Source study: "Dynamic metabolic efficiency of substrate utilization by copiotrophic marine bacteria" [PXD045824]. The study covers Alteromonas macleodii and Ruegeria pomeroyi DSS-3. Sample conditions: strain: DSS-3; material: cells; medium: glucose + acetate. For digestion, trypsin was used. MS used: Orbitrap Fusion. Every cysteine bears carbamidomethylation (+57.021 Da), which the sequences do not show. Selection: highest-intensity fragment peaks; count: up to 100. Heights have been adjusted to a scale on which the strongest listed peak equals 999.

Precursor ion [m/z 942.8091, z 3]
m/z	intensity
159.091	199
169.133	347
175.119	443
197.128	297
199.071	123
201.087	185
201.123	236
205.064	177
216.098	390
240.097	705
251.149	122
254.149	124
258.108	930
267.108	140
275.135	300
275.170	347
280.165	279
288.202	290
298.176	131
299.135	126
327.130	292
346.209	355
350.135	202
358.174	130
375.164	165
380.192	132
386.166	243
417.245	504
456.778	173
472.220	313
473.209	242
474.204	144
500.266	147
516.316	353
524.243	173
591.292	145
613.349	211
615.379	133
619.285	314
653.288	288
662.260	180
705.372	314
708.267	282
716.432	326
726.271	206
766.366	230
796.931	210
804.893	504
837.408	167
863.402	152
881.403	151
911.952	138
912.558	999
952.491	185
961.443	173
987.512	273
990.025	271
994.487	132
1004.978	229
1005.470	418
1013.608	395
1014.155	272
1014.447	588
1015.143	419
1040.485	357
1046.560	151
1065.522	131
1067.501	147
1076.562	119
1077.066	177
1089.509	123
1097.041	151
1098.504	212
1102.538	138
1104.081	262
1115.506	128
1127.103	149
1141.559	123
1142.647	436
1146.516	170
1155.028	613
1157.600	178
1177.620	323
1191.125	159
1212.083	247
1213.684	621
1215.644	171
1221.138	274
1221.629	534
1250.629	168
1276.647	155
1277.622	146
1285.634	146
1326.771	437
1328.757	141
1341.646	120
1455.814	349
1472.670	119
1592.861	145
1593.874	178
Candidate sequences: {"GAEQSFDISADLHELAETPVTVVAAGAK": 0.99}
Calculated monoisotopic mass: 2825.4083 Da
Precursor error: -1.0 ppm
Bond coverage: 19 of 27
Protein match: Pseudouridine-5'-phosphate glycosidase (psuG, Q5LRR4)
Location: 131-158
Organism: Ruegeria pomeroyi
Precursor neutral mass: 2825.405 Da
Stretches of unproven order: G1-E3, S9-L12, P19-V20, G26-K28
Interpreted peaks: y10 at 912.558, b3 at 258.108, b3-H2O at 240.097, y13 at 1213.684, y5 at 417.245, y14 at 1326.771, y12 at 1142.647, y11 at 1013.608, y4 at 346.209, y6 at 516.316, y15 at 1455.814, y3 at 275.170, y8 at 716.432, y23++ at 1177.620, int(TPV-H2O) at 280.165, y24++ at 1221.138, y20++ at 990.025, y22++ at 1104.081, b4 at 386.166, y2-NH3 at 201.123, y16++ at 796.931, int(SFD) at 350.135, y16 iso1 at 1593.874, y10++ at 456.778, b25++ at 1276.647, y21++ at 1046.560, y16 at 1592.861, y7 at 615.379, int(LHE) at 380.192, int(TPV) at 298.176, a4 at 358.174